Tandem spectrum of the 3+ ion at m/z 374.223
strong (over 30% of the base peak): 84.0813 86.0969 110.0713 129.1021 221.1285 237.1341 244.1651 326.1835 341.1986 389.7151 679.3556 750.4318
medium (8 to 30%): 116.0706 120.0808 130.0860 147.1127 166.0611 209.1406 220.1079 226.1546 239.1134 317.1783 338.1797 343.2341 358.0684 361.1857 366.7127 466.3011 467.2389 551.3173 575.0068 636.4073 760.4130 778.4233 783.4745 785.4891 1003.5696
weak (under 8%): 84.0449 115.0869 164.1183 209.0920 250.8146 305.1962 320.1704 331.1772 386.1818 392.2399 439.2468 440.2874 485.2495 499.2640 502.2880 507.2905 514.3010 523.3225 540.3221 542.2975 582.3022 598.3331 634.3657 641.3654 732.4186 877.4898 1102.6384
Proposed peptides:
1) VHTFLT(-18.01)PVPK: 90%
Mods: dehydration on T6
Formula: C55H85N13O12
Calculated monoisotopic mass: 1119.6441 Da
Explained intensity: 68%
Cleavages seen: 9 of 9
Source protein: AMP-dependent synthetase/ligase domain-containing protein (SMACR_01764, A0A8S9A0U6)
Location: 2-11
Neutral mass: 1119.647 Da
Identified fragments: 244.1651: y2 | 750.4318: a7 | 84.0813: imm K-NH3 | 86.0969: imm L/I | 341.1986: y9 3+ | 129.1021: y1-H2O | 110.0713: imm H | 237.1341: b2 | 389.7151: b7 2+ | 147.1127: y1 | 636.4073: y6 | 226.1546: y2-H2O | 778.4233: b7 | 1003.5696: y9-H2O | 760.4130: b7-H2O | 130.0860: y1-NH3 | 239.1134: int. HT | 209.1406: a2 | 120.0808: imm F | 783.4745: y7 | 338.1797: b3 | 467.2389: b4-H2O | 343.2341: y3 | 485.2495: b4 | 386.1818: int. HTF | 502.2880: y9-H2O 2+ | 320.1704: b3-H2O | 440.2874: y4 | 877.4898: b8 | 598.3331: b5 | 392.2399: y7 2+ | 499.2640: int. HTFL | 439.2468: b8 2+ | 523.3225: y5

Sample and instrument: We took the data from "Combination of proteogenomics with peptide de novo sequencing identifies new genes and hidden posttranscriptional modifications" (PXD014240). The specimen is from Sordaria macrospora. The sample: strain: R19027 (wild type); genotype: wild type; genome: PRJNA391581; material: mycelium; time: 7 days; medium: BMM liquid medium; method: trypsin digestion, pH 8. Digestion protease: trypsin.